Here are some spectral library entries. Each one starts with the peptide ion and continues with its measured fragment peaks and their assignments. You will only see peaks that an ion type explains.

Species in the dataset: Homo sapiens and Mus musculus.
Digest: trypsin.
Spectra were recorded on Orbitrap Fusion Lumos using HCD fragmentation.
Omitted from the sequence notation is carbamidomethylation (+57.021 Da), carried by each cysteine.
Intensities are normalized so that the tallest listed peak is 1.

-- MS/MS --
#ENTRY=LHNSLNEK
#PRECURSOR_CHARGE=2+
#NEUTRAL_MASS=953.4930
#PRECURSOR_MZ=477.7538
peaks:
147.113 | 0.11 [y1] / 202.082 | 0.02 [NS internal] / 223.155 | 0.21 [a2] / 244.093 | 0.02 [NE internal] / 251.150 | 0.65 [b2] / 252.109 | 0.06 [HN internal]
258.145 | 0.07 [y2-H2O] / 276.156 | 0.07 [y2] / 315.167 | 0.04 [NSL internal] / 339.141 | 0.01 [HNS internal] / 347.183 | 0.01 [b3-H2O] / 357.177 | 0.01 [LNE internal]
365.193 | 0.07 [b3] / 373.172 | 0.04 [y3-NH3] / 390.198 | 0.13 [y3] / 412.207 | 0.03 [y7-H2O++] / 412.699 | 0.07 [y7-NH3++] / 421.212 | 0.97 [y7++]
429.209 | 0.04 [NSLN internal] / 434.216 | 0.02 [b4-H2O] / 452.225 | 0.04 [b4] / 468.748 | 0.04 [p-H2O++] / 469.242 | 0.04 [p-NH3++] / 503.282 | 0.06 [y4]
537.310 | 0.02 [a5] / 547.298 | 0.02 [b5-H2O] / 565.309 | 0.04 [b5] / 590.314 | 0.19 [y5] / 679.352 | 0.06 [b6] / 686.346 | 0.04 [y6-H2O]
687.331 | 0.13 [y6-NH3] / 704.357 | 1.00 [y6] / 780.400 | 0.01 [a7] / 791.370 | 0.01 [b7-NH3] / 808.393 | 0.05 [b7] / 841.415 | 0.09 [y7]
ID confidence: 0.99

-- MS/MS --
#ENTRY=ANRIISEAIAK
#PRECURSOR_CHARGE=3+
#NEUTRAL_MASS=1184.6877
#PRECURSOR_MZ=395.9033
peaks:
147.113 | 0.74 [y1] / 157.134 | 0.14 [AI-CO internal] / 185.129 | 0.10 [AI internal] / 189.087 | 0.13 [SE-CO internal] / 200.139 | 0.13 [y2-H2O] / 201.124 | 0.08 [y2-NH3]
217.082 | 0.26 [SE internal] / 218.150 | 0.73 [y2] / 270.109 | 0.06 [SEA-H2O internal] / 288.119 | 0.53 [SEA internal] / 331.234 | 0.21 [y3] / 342.189 | 1.00 [b3]
401.203 | 0.15 [ISEA internal] / 402.271 | 0.45 [y4] / 427.278 | 0.29 [a4] / 438.246 | 0.10 [b4-NH3] / 455.273 | 0.92 [b4] / 511.288 | 0.15 [b10-H2O++]
513.304 | 0.07 [y5-H2O] / 531.311 | 0.21 [y5] / 540.362 | 0.14 [a5] / 557.832 | 0.11 [y10++] / 568.356 | 0.20 [b5] / 600.336 | 0.08 [y6-H2O]
618.346 | 0.71 [y6] / 637.378 | 0.08 [b6-H2O] / 655.388 | 0.09 [b6] / 784.430 | 0.19 [b7]
ID confidence: 0.99

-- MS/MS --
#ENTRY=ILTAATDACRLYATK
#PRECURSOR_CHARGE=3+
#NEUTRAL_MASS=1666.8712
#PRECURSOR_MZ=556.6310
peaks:
147.113 | 0.30 [y1] / 199.181 | 0.36 [a2] / 227.176 | 0.15 [b2] / 248.161 | 0.08 [y2] / 319.198 | 0.05 [y3] / 491.761 | 0.05 [y8++]
550.629 | 0.06 [p-H2O+++] / 550.963 | 0.07 [p-H2O+++ isotope] / 599.799 | 0.09 [y10++] / 635.318 | 0.22 [y11++] / 670.836 | 0.24 [y12++] / 712.355 | 0.08 [y13-H2O++]
721.360 | 1.00 [y13++] / 768.897 | 0.09 [y14-H2O++] / 777.902 | 0.20 [y14++] / 982.514 | 0.05 [y8] / 1097.541 | 0.06 [y9] / 1198.588 | 0.07 [y10]
1269.624 | 0.05 [y11]
ID confidence: 0.99

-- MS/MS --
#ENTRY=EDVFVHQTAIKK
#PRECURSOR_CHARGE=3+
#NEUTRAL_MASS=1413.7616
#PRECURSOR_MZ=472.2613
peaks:
147.113 | 0.25 [y1] / 217.082 | 0.06 [a2] / 219.149 | 0.27 [VF-CO internal] / 227.066 | 0.19 [b2-H2O] / 237.135 | 0.15 [VH internal] / 242.187 | 0.03 [IK internal]
245.077 | 0.11 [b2] / 247.144 | 0.10 [VF internal] / 257.198 | 0.05 [y2-H2O] / 266.125 | 0.10 [HQ internal] / 275.208 | 0.18 [y2] / 326.135 | 0.08 [b3-H2O]
362.171 | 0.03 [DVF internal] / 365.193 | 0.04 [VHQ internal] / 384.203 | 0.15 [FVH internal] / 388.292 | 0.06 [y3] / 404.246 | 0.10 [y7-H2O++] / 413.251 | 0.94 [y7++]
438.210 | 0.04 [HQTA internal] / 453.780 | 0.05 [y8-H2O++] / 454.273 | 0.08 [y8-NH3++] / 459.329 | 0.08 [y4] / 462.785 | 0.58 [y8++] / 512.263 | 0.06 [FVHQ internal]
527.314 | 0.09 [y9-H2O++] / 527.809 | 0.10 [y9-NH3++] / 536.319 | 1.00 [y9++] / 560.377 | 0.16 [y5] / 585.853 | 0.21 [y10++] / 643.367 | 0.09 [y11++]
670.425 | 0.06 [y6-H2O] / 671.410 | 0.11 [y6-NH3] / 688.435 | 0.33 [y6] / 825.493 | 0.35 [y7] / 924.561 | 0.07 [y8]
ID confidence: 0.99

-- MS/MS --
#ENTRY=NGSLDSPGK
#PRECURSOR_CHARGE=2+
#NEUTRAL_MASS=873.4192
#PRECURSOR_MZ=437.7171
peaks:
144.077 | 0.14 [a2] / 147.113 | 0.16 [y1] / 155.045 | 0.14 [b2-NH3] / 172.072 | 0.33 [b2] / 204.134 | 0.13 [y2] / 241.093 | 0.16 [b3-H2O]
301.188 | 1.00 [y3] / 388.220 | 0.64 [y4] / 428.711 | 0.14 [p-H2O++] / 485.237 | 0.25 [y5-H2O] / 503.247 | 0.71 [y5] / 616.329 | 0.64 [y6]
685.350 | 0.16 [y7-H2O] / 703.364 | 0.45 [y7] / 760.385 | 0.38 [y8]
ID confidence: 0.99